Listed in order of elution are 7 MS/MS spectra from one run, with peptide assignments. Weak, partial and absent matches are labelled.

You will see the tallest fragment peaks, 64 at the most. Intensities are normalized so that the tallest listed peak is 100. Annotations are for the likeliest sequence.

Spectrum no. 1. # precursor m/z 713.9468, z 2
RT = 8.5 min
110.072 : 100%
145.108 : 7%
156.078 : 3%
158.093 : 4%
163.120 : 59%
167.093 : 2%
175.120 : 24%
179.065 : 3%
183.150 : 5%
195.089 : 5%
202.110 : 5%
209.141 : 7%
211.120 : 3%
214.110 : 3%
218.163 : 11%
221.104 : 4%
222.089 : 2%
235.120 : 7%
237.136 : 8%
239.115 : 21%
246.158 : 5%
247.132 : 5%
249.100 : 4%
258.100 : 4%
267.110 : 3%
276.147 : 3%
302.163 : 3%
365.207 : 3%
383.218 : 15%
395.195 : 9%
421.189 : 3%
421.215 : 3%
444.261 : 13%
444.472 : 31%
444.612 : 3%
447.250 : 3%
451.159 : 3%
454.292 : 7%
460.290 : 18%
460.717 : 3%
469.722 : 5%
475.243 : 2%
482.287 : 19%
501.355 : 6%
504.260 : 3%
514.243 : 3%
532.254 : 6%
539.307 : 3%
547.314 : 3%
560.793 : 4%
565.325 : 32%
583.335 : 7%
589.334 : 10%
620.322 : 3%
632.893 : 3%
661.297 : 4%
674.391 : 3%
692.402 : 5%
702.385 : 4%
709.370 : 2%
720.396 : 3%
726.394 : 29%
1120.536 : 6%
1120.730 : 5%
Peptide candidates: not identified

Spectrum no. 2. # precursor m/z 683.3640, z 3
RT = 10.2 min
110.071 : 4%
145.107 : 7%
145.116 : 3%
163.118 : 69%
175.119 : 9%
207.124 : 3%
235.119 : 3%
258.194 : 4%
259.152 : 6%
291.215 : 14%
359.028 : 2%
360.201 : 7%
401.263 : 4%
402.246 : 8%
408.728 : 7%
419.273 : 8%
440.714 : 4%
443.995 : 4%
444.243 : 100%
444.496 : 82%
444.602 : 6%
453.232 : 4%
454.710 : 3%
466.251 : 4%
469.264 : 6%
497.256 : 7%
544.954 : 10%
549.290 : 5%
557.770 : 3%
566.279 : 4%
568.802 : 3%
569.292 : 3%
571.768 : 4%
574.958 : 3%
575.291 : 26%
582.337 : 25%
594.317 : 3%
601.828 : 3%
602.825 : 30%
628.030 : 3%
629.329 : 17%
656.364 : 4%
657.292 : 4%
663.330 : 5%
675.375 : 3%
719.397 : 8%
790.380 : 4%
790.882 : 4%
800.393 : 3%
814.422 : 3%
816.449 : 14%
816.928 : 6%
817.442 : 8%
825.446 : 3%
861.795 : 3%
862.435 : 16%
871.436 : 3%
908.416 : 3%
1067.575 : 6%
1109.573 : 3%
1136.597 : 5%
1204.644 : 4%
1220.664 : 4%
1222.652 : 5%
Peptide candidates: unknown

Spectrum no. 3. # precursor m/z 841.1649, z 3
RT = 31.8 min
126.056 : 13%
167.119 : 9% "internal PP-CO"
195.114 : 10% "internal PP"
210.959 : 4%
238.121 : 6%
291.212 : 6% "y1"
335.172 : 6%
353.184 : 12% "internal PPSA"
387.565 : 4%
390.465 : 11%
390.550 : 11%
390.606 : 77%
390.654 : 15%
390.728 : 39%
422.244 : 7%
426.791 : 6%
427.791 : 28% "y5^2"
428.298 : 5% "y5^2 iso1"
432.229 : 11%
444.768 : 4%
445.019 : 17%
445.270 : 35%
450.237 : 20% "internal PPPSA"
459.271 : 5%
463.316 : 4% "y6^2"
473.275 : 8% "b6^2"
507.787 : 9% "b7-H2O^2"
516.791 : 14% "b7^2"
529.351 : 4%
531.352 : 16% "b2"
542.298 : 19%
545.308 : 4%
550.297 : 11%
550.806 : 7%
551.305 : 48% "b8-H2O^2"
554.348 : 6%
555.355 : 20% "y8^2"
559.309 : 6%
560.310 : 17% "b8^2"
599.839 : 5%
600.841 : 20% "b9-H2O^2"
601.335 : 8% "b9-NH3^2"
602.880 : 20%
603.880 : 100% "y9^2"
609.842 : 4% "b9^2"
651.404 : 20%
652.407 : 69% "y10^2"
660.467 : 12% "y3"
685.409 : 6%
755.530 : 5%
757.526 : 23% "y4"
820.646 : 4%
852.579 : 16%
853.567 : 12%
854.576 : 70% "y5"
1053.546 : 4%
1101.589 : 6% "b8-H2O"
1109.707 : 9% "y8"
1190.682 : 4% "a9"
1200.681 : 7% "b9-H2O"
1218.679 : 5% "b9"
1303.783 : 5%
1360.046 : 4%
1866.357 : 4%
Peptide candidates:
1. [iTRAQ4plex]-NK[iTRAQ4plex]PGPYSSVPPPSAPPPK[iTRAQ4plex]K[iTRAQ4plex] [0.90]
Precursor mass error: +7.0 ppm | Bond coverage: 12 of 18 | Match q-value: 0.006 | Residues the ladder does not order: N1-K2, P3-Y6, P12-S13, P17-K18

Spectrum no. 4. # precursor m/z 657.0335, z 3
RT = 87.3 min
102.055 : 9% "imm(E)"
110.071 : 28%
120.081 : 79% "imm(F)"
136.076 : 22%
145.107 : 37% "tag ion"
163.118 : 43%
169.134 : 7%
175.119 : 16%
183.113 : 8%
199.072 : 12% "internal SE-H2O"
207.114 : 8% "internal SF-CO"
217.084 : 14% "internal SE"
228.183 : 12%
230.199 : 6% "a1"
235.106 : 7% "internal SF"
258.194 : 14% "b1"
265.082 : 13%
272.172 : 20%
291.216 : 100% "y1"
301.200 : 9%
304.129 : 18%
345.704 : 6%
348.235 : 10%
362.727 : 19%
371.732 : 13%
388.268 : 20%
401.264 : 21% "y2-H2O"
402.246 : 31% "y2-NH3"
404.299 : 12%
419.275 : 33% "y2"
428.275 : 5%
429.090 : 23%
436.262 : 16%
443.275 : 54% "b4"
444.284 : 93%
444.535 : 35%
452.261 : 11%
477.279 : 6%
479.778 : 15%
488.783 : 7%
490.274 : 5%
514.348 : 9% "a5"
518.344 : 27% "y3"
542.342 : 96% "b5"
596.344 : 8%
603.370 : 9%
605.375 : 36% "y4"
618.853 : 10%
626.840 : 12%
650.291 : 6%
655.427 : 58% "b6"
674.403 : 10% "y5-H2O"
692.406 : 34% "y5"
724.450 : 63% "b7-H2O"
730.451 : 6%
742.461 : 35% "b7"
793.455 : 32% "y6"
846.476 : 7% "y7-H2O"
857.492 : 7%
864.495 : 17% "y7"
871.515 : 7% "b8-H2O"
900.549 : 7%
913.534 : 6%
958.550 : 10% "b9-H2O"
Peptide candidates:
1. [iTRAQ4plex]-LGGAVLSFSEATSSVQK[iTRAQ4plex] [0.99]
Precursor mass error: +0.8 ppm | Bond coverage: 12 of 16 | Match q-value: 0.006 | Residues the ladder does not order: G2-A4, F8-E10

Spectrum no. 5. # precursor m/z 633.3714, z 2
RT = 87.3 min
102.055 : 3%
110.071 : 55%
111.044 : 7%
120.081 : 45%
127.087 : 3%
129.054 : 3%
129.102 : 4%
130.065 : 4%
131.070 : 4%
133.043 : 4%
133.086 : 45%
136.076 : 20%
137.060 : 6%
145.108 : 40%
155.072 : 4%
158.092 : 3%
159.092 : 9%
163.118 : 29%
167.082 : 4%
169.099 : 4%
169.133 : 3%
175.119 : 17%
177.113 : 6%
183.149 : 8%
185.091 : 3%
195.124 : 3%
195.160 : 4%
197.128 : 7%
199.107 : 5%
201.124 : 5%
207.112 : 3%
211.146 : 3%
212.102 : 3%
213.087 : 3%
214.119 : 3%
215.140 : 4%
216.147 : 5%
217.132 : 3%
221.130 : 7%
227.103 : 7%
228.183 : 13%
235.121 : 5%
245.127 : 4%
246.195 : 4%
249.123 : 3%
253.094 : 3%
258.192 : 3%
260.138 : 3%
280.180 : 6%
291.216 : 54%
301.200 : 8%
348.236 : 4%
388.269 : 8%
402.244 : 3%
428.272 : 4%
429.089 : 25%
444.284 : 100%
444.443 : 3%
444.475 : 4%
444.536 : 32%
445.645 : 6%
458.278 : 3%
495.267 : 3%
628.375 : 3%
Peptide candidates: unidentified

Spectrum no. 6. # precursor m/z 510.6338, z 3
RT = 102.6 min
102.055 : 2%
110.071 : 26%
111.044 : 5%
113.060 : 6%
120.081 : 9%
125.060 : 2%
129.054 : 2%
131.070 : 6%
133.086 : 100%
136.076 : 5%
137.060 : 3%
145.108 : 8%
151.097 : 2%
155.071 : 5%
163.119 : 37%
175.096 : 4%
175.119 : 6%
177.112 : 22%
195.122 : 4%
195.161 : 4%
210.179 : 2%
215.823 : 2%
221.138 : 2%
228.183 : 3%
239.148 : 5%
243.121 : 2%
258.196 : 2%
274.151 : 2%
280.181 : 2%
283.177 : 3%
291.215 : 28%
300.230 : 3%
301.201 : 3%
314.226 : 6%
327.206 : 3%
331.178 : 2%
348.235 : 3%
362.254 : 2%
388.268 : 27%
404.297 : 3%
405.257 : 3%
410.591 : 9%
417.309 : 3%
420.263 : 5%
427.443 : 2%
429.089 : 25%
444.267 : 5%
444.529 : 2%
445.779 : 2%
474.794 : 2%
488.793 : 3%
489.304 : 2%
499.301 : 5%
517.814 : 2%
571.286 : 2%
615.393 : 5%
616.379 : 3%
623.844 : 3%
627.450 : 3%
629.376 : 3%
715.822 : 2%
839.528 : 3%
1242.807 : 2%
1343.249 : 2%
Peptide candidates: no confident match

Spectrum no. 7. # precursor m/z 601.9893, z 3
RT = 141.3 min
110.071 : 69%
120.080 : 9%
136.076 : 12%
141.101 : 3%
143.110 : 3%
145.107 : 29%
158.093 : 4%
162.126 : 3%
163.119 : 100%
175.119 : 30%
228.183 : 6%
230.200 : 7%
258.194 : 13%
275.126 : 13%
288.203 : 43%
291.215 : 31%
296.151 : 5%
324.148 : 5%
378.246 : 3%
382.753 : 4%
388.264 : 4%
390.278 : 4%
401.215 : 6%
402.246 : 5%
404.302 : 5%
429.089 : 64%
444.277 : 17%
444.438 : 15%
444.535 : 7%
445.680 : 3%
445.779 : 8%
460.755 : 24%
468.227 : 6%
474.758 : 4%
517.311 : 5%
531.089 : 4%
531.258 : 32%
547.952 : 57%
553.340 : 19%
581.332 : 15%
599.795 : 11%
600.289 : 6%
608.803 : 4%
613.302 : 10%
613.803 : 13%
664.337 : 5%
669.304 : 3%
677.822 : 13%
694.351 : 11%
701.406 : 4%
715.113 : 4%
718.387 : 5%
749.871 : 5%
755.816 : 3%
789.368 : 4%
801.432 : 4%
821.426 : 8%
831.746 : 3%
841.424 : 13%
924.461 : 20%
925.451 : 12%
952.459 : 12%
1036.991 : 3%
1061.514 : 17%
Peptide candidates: not identified

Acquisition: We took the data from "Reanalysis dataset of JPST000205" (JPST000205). In terms of species, the sample is from Homo sapiens. Experimental condition: strain: HCT116; material: cells; health: colorectal cancer; itraq mix: metastatic clone (116, 117) vs non-metastatic parent clone (114, 115). The peptides result from digestion with trypsin. Spectrometer: LTQ Orbitrap Velos.